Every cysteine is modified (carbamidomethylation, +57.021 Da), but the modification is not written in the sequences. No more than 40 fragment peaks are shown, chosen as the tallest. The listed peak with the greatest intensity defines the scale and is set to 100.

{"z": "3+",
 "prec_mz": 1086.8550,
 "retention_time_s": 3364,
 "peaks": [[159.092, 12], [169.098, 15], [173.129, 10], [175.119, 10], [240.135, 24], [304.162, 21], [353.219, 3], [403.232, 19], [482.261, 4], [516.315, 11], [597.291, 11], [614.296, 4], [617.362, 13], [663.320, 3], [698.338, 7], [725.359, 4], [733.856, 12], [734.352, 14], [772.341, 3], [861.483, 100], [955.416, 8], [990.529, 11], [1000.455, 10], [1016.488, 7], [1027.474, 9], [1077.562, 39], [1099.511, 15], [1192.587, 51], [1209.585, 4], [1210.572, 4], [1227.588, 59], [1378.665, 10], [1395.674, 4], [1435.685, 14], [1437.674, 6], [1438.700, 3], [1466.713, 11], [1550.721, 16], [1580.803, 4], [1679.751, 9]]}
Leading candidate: [Acetyl]-VCIYGHLDVQPAALEDGWDSEPFTLVER
Confidence: almost certain
Calculated mass: 3257.5339 Da; Precursor mass error: +2.8 ppm; Backbone bonds with an ion: 18 of 27; From protein: Cytosolic non-specific dipeptidase (CNDP2, Q96KP4); Measured neutral mass: 3257.543 Da; Order not fixed by the main ion series: V1-H6, L7-D8, V9-Q10, P11-A12, P22-F23
Annotation: y1 at 175.119 | y2 at 304.162 | y3 at 403.232 | y4 at 516.315 | y5 at 617.362 | y7 at 861.483 | y8 at 990.529 | y9 at 1077.562 | y10 at 1192.587 | y11 at 1378.665 | y12 at 1435.685 | y13 at 1550.721 | y14 at 1679.751 | y18++ at 1016.488 | b6 at 772.341 | b8 at 1000.455 | b10 at 1227.588 | b10++ at 614.296 | b12 at 1395.674 | b12++ at 698.338 | b13 at 1466.713 | b13++ at 733.856 | b10-H2O at 1209.585 | int. PA at 169.098 | int. PAA at 240.135 | int. PAAL at 353.219 | int. PAALE at 482.261 | int. PAALED at 597.291 | W immonium at 159.092 | b13++ isotope at 734.352

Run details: Origin (species): Homo sapiens. The fragments were produced by HCD.